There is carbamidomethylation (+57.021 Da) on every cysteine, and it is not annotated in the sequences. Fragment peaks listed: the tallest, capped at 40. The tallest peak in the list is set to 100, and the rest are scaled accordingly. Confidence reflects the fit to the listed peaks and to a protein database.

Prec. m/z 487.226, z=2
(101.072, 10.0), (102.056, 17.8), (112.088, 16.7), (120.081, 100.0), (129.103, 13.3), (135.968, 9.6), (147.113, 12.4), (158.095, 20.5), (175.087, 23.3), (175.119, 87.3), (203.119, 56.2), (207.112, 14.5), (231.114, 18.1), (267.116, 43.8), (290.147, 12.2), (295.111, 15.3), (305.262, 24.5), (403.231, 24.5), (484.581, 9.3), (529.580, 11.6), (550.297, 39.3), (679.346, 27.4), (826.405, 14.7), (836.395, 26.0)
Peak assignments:
y1 175.119
y2 290.147
y3 403.231
y4 550.297
y5 679.346
y6 826.405
b2 295.111
y1-NH3 158.095
b2-CH4SO 231.114
a2 267.116
immonium E 102.056
immonium R-NH3 112.088
immonium F 120.081
Likeliest peptide: M(+15.99)FEFLDR 99%
PTMs: oxidation on M1
Chemical formula: C44H64N10O13S
Backbone bonds with an ion: 6 of 6
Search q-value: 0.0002
Residues the ladder does not order: none

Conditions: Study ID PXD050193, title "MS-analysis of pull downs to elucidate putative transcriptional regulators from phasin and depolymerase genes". Organism: Cupriavidus necator H16. Sample details: strain: Re2058/pCB113 (derived from H16); material: promoter pull-down eluate from crude protein extract; medium: mineral salts medium with canola oil and urea; treatment: promoter DNA pull-down. Peptides were produced with trypsin as the protease. Instrument: Q Exactive HF. These are deconvoluted peaks, so an ion of higher charge, the precursor included, can appear at its 1+ m/z.